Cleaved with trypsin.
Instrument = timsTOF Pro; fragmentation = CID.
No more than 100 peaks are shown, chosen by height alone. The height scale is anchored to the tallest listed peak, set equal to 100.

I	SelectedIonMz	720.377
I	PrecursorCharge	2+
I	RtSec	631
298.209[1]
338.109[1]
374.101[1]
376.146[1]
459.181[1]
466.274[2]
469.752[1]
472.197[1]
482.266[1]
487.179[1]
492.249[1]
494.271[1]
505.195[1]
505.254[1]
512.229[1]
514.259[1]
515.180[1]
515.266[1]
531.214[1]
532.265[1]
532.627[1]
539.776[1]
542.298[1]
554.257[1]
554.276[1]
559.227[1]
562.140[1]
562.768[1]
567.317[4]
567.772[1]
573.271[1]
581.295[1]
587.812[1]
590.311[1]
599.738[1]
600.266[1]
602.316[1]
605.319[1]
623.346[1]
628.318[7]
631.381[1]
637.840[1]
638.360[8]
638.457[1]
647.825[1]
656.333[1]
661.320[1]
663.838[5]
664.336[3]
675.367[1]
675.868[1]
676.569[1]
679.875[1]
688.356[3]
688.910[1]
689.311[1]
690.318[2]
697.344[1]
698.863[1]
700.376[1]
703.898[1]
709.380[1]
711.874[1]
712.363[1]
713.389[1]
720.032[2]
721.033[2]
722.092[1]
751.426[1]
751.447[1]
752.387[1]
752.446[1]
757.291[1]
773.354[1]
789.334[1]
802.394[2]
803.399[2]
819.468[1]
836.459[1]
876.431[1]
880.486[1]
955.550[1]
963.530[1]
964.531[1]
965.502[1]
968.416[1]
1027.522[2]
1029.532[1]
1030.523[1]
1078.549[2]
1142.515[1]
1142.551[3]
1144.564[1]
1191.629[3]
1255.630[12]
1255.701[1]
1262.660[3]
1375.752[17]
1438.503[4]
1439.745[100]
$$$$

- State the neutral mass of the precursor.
  From (m/z − 1.00728) × 2 we get 1438.739 Da.

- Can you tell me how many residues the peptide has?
  12 residues long.

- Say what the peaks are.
  y3 +YRK = 466.274, y4 +T = 567.317, y5 +A = 638.360, y6 +I = 751.447, y7 +E = 880.486, y8 +M[+15.9949] = 1027.522, y8(2+) = 514.259, y9 +D = 1142.551, y10 +L = 1255.630, y10(2+) = 628.318, y11(2+) +A = 663.838, b3 +LAL = 298.209, b6 +DM[+15.9949]E = 689.311, b7 +I = 802.394, y8-CH4SO(2+) = 482.266, y8-H2O(2+) = 505.254, y9-CH4SO = 1078.549, y9-H2O(2+) = 562.768, y10-CH4SO = 1191.629, a6 = 661.320, prec-NH3(2+) = 711.874, prec = 1439.745, internal-LDM[+15.9949]E = 505.195, y11(2+) iso1 = 664.336, b7 iso1 = 803.399

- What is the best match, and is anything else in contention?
  LALDM[+15.9949]EIATYRK (confidence 0.99)